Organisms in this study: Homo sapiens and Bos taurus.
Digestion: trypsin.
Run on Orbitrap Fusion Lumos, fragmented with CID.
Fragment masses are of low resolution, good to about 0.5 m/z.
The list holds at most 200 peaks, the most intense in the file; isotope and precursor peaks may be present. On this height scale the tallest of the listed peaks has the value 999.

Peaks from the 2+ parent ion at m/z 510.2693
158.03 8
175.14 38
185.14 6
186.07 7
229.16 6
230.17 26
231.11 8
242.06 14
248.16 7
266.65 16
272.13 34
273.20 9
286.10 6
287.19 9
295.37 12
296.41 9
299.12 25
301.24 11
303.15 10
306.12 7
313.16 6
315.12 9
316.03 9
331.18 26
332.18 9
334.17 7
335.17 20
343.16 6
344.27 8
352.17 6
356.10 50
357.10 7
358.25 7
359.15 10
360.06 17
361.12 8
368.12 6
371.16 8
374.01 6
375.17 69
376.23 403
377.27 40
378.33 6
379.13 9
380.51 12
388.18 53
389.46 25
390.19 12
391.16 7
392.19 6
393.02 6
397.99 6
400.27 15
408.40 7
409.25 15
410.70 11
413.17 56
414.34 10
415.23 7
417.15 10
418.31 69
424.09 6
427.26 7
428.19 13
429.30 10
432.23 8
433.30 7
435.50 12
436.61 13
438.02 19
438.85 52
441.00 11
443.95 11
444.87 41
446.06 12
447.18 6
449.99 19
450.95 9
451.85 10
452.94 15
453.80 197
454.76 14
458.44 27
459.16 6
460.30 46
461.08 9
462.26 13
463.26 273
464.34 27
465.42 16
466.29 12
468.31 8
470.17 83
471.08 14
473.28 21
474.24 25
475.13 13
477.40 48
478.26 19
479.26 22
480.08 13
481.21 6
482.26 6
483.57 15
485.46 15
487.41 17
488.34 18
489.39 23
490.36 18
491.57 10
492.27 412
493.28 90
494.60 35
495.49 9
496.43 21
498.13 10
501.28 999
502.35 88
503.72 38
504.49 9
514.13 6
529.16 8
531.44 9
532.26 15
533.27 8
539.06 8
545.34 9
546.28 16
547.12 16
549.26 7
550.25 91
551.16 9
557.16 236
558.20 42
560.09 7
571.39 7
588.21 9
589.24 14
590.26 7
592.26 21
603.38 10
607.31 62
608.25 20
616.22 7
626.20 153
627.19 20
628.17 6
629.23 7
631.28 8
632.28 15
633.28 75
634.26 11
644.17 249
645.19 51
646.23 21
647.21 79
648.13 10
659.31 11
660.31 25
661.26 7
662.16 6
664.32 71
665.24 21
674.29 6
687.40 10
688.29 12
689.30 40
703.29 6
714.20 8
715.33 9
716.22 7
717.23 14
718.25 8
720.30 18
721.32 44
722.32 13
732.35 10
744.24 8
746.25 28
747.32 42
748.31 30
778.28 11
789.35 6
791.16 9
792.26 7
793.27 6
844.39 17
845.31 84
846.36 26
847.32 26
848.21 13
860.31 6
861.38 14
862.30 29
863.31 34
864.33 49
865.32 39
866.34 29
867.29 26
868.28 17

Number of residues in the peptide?
10 residues long.

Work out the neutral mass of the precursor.
Evaluating 2 × (m/z − 1.00728) gives 1018.524 Da.

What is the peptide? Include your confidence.
(+42.01)-AAGGGGGSSK(+229.16)
Estimated probability: 0.99

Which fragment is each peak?
299.12 b4+; 356.10 b5+; 357.10 b5+ iso1; 376.23 y1+; 377.27 y1+ iso1; 413.17 b6+; 414.34 b6+ iso1; 453.80 y9++; 463.26 y2+; 464.34 y2+ iso1; 470.17 b7+; 471.08 b7+ iso1; 501.28 precursor-H2O++; 550.25 y3+; 551.16 y3+ iso1; 557.16 b8+; 558.20 b8+ iso1; 607.31 y4+; 608.25 y4+ iso1; 626.20 b9-H2O+; 627.19 b9-H2O+ iso1; 644.17 b9+; 645.19 b9+ iso1; 664.32 y5+; 665.24 y5+ iso1; 721.32 y6+; 722.32 y6+ iso1

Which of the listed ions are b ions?
b4, b5, b6, b7, b8 and b9.

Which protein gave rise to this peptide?
Regulation of nuclear pre-mRNA domain-containing protein 2 (RPRD2, Q5VT52, Homo sapiens), residues 2 to 11.

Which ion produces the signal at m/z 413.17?
Ion: b6+. m/z: 413.17. Corresponds to the first 6 residues (AAGGGG), charge 1+.